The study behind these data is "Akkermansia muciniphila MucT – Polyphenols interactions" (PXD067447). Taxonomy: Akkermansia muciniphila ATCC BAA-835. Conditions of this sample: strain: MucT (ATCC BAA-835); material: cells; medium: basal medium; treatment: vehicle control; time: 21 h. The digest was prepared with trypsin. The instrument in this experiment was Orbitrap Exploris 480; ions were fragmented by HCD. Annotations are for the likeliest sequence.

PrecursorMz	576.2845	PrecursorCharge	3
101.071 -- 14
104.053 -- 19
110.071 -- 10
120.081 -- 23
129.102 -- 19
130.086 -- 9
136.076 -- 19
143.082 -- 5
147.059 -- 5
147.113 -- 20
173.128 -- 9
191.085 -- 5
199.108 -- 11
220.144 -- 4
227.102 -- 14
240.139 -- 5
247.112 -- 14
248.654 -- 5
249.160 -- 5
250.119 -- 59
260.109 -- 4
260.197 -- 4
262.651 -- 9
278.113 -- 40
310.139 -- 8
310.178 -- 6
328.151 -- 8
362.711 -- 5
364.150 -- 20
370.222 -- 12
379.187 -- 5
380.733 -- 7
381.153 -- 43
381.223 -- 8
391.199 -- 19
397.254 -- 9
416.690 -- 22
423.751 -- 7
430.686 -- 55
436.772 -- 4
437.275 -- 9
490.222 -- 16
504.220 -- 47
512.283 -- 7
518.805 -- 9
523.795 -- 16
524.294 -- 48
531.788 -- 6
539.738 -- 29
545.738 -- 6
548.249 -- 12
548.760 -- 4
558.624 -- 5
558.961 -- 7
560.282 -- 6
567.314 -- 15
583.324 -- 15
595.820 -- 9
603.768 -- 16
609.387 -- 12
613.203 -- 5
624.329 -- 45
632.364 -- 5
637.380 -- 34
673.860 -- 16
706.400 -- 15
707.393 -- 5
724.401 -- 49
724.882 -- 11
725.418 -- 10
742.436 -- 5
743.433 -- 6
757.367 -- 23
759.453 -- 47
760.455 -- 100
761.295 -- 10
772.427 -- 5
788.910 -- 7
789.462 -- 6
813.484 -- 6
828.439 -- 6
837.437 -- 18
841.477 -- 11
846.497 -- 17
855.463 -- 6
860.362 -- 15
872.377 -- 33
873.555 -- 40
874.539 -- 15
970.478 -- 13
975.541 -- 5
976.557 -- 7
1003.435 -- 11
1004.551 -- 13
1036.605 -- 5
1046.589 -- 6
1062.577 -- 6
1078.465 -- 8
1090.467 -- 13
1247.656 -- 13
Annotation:
147.11,y1 +K
260.20,y2 +L
397.25,y3 +H
512.28,y4 +D
583.32,y5 +A
757.37,y6 +C[Propionamide]
379.19,y6^2+
1003.44,y8 +MD
1090.47,y9 +S
545.74,y9^2+
370.22,b3 +VRN
524.29,b5 +PG
262.65,b5^2+
637.38,b6 +L
362.71,b7^2+ +S
970.48,b9 +MD
129.10,y1-H2O
130.09,y1-NH3
120.08,b2-NH3^2+
706.40,b7-H2O
837.44,b8-H2O
609.39,a6
104.05,imm. M
110.07,imm. H
Putative IDs: {"VRNPGLSMDC[Propionamide]ADHLK": "very likely"}
PTMs: propionamide on C10
Theoretical neutral mass: 1725.8291 Da
Intensity explained: 23%
Cleavages seen: 10 of 14
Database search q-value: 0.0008
Protein match: Organic solvent tolerance-like N-terminal domain-containing protein (Amuc_0678, B2UPY0)
Location: 163-177
Protein's organism: Akkermansia muciniphila
Measured neutral mass: 1725.832 Da
Order taken from the database: V1-N3, P4-G5, M8-D9